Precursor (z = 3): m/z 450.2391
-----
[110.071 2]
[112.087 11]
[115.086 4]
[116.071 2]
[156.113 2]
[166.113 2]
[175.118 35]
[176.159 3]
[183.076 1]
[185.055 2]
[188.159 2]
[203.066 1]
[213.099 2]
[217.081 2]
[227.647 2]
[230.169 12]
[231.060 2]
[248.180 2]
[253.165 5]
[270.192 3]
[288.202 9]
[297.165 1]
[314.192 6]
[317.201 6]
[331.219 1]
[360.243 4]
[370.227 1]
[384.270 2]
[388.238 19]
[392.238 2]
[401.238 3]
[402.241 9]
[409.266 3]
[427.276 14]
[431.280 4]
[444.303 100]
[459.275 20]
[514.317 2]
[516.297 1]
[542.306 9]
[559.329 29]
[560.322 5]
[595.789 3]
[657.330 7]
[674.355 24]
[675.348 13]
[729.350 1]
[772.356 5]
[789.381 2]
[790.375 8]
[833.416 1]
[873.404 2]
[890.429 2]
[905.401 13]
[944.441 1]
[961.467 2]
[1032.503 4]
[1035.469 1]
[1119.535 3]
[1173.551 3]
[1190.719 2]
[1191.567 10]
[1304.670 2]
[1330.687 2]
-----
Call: [+229.1629]-SAATDDDLRR 99%
Chemical formula: C51[13C]4H94N17[15N]O21
Species: Nematostella vectensis
Precursor neutral mass: 1347.695 Da
Matched peaks: 175.118 is y(1), 331.219 is y(2), 166.113 is y(2) 2+, 444.303 is y(3), 559.329 is y(4), 674.355 is y(5), 789.381 is y(6), 890.429 is y(7), 961.467 is y(8), 1032.503 is y(9), 317.201 is b(1), 388.238 is b(2), 459.275 is b(3), 560.322 is b(4), 675.348 is b(5), 790.375 is b(6), 905.401 is b(7), 314.192 is y(2)-NH3, 427.276 is y(3)-NH3, 873.404 is y(7)-NH3, 944.441 is y(8)-NH3, 370.227 is b(2)-H2O, 360.243 is a(2), 431.280 is a(3), 203.066 is internal-DD-CO, 217.081 is internal-TD, 231.060 is internal-DD, 270.192 is internal-LR, 112.087 is imm. R-NH3, 230.169 is cleaved tag

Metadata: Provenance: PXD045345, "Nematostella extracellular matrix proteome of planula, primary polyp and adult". The sample was sourced from Nematostella vectensis. Recorded for this sample: material: decellularized mesoglea (extracellular matrix). Digestion was done with trypsin. Instrument of acquisition: Q Exactive.